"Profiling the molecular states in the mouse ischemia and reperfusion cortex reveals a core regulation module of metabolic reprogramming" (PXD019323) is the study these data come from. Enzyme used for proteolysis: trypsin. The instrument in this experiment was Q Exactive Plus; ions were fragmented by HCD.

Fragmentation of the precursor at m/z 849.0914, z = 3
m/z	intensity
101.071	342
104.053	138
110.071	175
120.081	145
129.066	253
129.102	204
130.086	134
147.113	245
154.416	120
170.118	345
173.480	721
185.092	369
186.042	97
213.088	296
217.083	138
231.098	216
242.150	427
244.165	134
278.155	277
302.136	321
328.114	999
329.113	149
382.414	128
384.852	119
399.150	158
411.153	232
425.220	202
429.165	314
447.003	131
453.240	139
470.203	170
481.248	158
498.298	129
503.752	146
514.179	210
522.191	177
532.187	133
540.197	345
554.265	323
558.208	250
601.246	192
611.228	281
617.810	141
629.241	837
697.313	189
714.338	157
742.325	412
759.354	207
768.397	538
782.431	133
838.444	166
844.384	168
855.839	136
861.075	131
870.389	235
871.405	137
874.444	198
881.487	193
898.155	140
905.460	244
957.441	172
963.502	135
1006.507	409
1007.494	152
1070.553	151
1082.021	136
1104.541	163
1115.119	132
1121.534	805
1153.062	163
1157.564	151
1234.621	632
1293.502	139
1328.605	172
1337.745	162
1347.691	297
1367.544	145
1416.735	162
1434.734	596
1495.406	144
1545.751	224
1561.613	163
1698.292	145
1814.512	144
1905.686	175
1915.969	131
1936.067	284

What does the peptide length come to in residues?
22 residues in total.

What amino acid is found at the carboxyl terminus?
K, lysine.

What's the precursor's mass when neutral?
2544.252 Da, which is the difference m/z − 1.00728 multiplied by 3.

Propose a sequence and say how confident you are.
GALPDDTEALQSLIDTHK[hydroxyisobutyryl]EFMK (confidence 90%)

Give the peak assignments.
a2 at 101.071 | immonium M at 104.053 | immonium H at 110.071 | immonium F at 120.081 | b2 at 129.066 | y1-H2O at 129.102 | y1-NH3 at 130.086 | y1 at 147.113 | b3 at 242.150 | y2 at 278.155 | TEA internal at 302.136 | PDD internal at 328.114 | y3 at 425.220 | PDDT internal at 429.165 | y6++ at 453.240 | y7++ at 503.752 | y4 at 554.265 | PDDTE internal at 558.208 | y9++ at 617.810 | PDDTEA internal at 629.241 | y5 at 768.397 | y13++ at 838.444 | b9 at 870.389 | y6 at 905.460 | y7 at 1006.507 | y8 at 1121.534 | y9 at 1234.621 | y10 at 1347.691 | y11-H2O at 1416.735 | y11 at 1434.734 | y12-NH3 at 1545.751

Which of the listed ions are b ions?
b2, b3 and b9.

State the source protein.
Microtubule-actin cross-linking factor 1, isoforms 6/7 (Macf1, Q69ZZ9), residues 2713 to 2734.